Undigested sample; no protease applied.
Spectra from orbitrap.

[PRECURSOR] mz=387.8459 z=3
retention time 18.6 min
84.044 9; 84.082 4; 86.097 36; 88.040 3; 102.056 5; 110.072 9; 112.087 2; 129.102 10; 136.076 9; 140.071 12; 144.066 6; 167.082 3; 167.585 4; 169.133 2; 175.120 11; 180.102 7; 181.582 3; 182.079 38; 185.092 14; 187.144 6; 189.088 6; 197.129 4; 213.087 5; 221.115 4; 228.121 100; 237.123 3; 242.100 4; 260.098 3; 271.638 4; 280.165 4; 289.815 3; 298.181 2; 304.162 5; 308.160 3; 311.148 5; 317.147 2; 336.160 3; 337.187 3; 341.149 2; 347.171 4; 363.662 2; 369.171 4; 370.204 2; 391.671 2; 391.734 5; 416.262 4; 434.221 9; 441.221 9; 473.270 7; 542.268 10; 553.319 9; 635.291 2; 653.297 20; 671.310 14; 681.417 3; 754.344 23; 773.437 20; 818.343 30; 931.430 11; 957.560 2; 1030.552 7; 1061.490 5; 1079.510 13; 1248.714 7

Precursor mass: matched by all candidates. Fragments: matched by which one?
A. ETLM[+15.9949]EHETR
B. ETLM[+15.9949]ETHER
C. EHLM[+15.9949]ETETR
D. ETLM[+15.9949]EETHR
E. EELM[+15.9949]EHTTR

B, namely ETLM[+15.9949]ETHER.

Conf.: near certain
Matched peaks: 86.097 imm L/I; 818.343 y6; 754.344 y6-CH4SO; 653.297 y5-H2O; 671.310 y5; 175.120 y1; 931.430 y7; 542.268 y4; 84.044 imm E-H2O; 110.072 imm H; 441.221 y3; 304.162 y2; 102.056 a1; 213.087 b2-H2O; 311.148 y7+++; 271.638 y4++; 221.115 y3++; 336.160 y5++; 112.087 imm R-NH3